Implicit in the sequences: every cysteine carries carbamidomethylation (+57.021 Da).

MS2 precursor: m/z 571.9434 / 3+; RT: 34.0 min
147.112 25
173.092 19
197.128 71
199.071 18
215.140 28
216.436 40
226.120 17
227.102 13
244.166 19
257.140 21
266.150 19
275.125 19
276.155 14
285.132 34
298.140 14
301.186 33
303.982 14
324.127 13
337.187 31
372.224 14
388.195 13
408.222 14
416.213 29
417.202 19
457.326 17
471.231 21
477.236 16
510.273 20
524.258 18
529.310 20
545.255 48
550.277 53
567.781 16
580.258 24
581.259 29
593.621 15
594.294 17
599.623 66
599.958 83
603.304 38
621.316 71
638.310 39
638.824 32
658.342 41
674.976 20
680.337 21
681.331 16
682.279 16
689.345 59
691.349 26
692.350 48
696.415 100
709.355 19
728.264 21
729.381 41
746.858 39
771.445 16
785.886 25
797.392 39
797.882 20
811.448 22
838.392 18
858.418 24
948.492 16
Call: ETKPEAAEEALEN(deam)GPK (firm, 99%)
Mods: deamidation on N13 | Molecular formula: C72H116N18O30 | Calculated mass: 1712.8105 Da | Error: -1.2 ppm | Intensity explained: 18% | Backbone bonds with an ion: 8 of 15 | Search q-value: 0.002 | Protein: Golgi resident protein GCP60 (ACBD3, F1MRE5) | Taxon: Bos taurus
Fragment assignments: y1 at 147.112 | y2 at 244.166 | y3 at 301.186 | y4 at 416.213 | y5 at 545.255 | y6 at 658.342 | y7 at 729.381 | y8 at 858.418 | b6-H2O at 638.310 | b7-H2O at 709.355 | b8-H2O at 838.392

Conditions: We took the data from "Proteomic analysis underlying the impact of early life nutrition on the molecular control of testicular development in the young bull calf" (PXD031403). Organism of origin: Bos taurus. Holstein bull calves were fed a high or moderate plane of nutrition for the first 12 weeks of life. Testes parenchyma proteomes were compared to see how early life nutrition affects testicular development. Conditions of this sample: material: testes parenchyma. Digestion: trypsin. Fragment spectra were generated by HCD and measured on Q Exactive.